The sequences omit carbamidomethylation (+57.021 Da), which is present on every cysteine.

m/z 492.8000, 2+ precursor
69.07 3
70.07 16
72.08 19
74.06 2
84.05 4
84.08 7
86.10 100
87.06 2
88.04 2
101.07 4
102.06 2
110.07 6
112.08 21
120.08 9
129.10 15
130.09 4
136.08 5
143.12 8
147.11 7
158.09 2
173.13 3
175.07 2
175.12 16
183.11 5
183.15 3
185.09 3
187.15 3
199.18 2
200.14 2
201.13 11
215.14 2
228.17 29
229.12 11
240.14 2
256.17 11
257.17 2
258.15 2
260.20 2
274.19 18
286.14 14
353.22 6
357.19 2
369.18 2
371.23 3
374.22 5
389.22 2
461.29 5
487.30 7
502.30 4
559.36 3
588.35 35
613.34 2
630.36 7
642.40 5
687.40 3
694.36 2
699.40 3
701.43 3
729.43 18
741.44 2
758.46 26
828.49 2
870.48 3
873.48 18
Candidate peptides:
- K[Formyl]VVQLDVR (85%)
- other (15%)
Modifications: formylation on K1 | Formula: C43H77N13O13 | Error: +9.2 ppm | Intensity explained: 51% | Source protein: Apoptosis-inducing factor 1, mitochondrial (AIFM1, O95831) | Residues: 232-239 | Protein's organism: Homo sapiens | Neutral mass: 983.585 Da | Order not shown by the fragments: none
Peaks accounted for:
- 86.10: imm L/I
- 228.17: a2
- 72.08: imm V
- 274.19: y2
- 729.43: y6
- 175.12: y1
- 129.10: a1
- 229.12: LD internal
- 201.13: LD-CO internal
- 256.17: b2
- 630.36: y5
- 101.07: imm Q
- 84.05: imm Q-NH3
- 502.30: y4
- 88.04: imm D
- 828.49: y7
- 613.34: y5-NH3
- 158.09: y1-NH3
- 257.17: y2-NH3
- 389.22: y3

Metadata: Sample species: Homo sapiens. Digested with trypsin. Precursors were fragmented using HCD; instrument: Q Exactive HF.